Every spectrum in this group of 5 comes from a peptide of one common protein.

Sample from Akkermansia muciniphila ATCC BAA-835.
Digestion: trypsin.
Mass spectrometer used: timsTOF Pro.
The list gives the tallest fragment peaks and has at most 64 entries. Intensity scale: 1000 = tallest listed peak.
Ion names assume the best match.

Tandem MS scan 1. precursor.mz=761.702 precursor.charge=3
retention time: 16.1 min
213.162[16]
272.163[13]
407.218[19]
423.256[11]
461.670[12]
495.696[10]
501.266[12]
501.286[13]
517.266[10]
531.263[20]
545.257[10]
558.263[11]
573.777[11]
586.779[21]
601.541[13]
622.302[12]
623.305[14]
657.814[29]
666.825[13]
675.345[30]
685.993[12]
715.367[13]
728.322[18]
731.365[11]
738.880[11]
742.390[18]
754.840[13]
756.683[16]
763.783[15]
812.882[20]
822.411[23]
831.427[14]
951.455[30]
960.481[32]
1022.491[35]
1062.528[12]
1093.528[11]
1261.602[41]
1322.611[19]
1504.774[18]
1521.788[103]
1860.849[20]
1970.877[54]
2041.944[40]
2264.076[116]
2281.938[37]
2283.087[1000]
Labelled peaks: 423.256 (y3); 675.345 (y5); 822.411 (y6); 951.455 (y7); 1022.491 (y8); 1093.528 (y9); 812.882 (y14++); 1970.877 (y18); 501.286 (b5); 831.427 (b9); 960.481 (b10); 531.263 (b11++); 1261.602 (b13); 666.825 (b14++); 1860.849 (b18); 742.390 (b8-H2O); 407.218 (b9-H2O++); 586.779 (b12-H2O++); 622.302 (b13-H2O++); 657.814 (b14-H2O++); 2283.087 (precursor)
Candidate sequences:
- KLAGMTGTAETEAAEFHDIYK - 99%

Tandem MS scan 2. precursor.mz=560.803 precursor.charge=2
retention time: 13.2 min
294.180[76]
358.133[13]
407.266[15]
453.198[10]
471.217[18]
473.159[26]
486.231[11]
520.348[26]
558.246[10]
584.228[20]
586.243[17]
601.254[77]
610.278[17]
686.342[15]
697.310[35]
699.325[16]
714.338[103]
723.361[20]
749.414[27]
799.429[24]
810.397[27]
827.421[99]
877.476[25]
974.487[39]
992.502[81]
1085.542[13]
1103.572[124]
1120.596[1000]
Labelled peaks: 294.180 (y2); 407.266 (y3); 520.348 (y4); 749.414 (y6); 877.476 (y7); 992.502 (y8); 486.231 (b4); 601.254 (b5); 714.338 (b6); 827.421 (b7); 974.487 (b8); 584.228 (b5-NH3); 697.310 (b6-NH3); 810.397 (b7-NH3); 686.342 (a6); 799.429 (a7); 1120.596 (precursor); 358.133 (internal DQN); 471.217 (internal QNDL); 473.159 (internal DQND)
Candidate sequences:
- KDQNDLIFK - 99%

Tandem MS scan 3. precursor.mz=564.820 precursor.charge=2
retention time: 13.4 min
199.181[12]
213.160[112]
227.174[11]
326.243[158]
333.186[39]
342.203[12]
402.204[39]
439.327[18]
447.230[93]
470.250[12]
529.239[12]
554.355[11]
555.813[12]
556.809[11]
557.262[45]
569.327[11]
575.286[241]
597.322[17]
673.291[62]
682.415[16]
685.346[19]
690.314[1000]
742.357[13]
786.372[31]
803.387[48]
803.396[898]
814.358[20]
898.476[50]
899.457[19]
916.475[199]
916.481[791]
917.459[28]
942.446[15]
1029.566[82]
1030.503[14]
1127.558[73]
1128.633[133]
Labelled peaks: 333.186 (y3); 447.230 (y4); 575.286 (y5); 690.314 (y6); 803.396 (y7); 402.204 (y7++); 916.481 (y8); 1029.566 (y9); 213.160 (b2); 326.243 (b3); 439.327 (b4); 554.355 (b5); 682.415 (b6); 673.291 (y6-NH3); 786.372 (y7-NH3); 898.476 (y8-H2O); 899.457 (y8-NH3); 555.813 (precursor-H2O++); 1128.633 (precursor); 199.181 (internal II-CO); 227.174 (internal II); 342.203 (internal IID)
Candidate sequences:
- VIIIDQNTGR - 99%

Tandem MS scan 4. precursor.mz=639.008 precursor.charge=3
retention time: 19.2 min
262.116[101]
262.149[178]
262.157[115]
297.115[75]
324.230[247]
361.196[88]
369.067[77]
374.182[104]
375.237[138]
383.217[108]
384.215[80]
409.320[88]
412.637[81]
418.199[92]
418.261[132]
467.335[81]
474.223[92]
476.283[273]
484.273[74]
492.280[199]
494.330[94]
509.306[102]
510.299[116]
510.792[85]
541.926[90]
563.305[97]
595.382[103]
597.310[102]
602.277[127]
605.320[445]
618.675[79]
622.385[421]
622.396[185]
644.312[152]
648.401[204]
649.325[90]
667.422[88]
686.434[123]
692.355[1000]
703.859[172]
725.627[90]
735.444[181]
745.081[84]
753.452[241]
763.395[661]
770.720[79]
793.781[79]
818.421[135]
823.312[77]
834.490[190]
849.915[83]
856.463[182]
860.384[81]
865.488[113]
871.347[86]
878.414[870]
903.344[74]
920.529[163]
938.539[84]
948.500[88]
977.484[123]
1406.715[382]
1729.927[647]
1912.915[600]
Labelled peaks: 262.149 (y2); 375.237 (y3); 476.283 (y4); 605.320 (y5); 692.355 (y6); 763.395 (y7); 878.414 (y8); 977.484 (y9); 1406.715 (y14); 703.859 (y14++); 1729.927 (y17); 509.306 (b5); 622.396 (b6); 938.539 (b10); 856.463 (y17-H2O++); 492.280 (b5-NH3); 920.529 (b10-H2O); 494.330 (internal PILIG); 595.382 (internal PILIGT)
Candidate sequences:
- GQPILIGTASVDASETLSR - 99%

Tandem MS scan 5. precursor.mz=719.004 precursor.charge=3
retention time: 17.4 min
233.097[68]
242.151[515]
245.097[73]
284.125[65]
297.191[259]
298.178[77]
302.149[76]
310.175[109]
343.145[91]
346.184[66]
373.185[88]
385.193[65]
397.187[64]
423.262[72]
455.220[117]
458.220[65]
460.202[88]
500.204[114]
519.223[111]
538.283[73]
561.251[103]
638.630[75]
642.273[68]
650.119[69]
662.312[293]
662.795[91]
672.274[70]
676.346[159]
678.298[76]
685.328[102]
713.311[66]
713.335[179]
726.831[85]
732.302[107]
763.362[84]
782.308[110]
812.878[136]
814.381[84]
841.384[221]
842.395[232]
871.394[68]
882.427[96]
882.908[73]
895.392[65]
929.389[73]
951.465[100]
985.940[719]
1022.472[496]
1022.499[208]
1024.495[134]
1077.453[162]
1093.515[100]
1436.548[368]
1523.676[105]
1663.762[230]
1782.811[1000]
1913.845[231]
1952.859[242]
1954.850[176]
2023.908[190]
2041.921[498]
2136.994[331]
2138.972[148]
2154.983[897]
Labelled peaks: 310.175 (y2); 423.262 (y3); 538.283 (y4); 951.465 (y7); 1022.499 (y8); 1093.515 (y9); 662.312 (y11++); 726.831 (y12++); 1523.676 (y13); 812.878 (y14++); 841.384 (y15++); 1782.811 (y16); 1913.845 (y17); 985.940 (y18++); 2041.921 (y19); 242.151 (b3); 373.185 (b4); 1663.762 (y15-H2O); 882.908 (y16-H2O++); 1952.859 (y18-H2O); 2023.908 (y19-H2O); 685.328 (b8-H2O); 814.381 (b9-H2O); 713.335 (precursor-NH3+++); 2154.983 (precursor)
Candidate sequences:
- LAGMTGTAETEAAEFHDIYK - 99%

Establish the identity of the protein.
Protein translocase subunit SecA (secA, B2UPV6).

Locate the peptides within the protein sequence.
VIIIDQNTGR (506-515), KLAGMTGTAETEAAEFHDIYK (559-579), LAGMTGTAETEAAEFHDIYK (560-579), KDQNDLIFK (594-602), GQPILIGTASVDASETLSR (622-640).

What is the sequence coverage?
covered=59; length=1117 residues; coverage=5%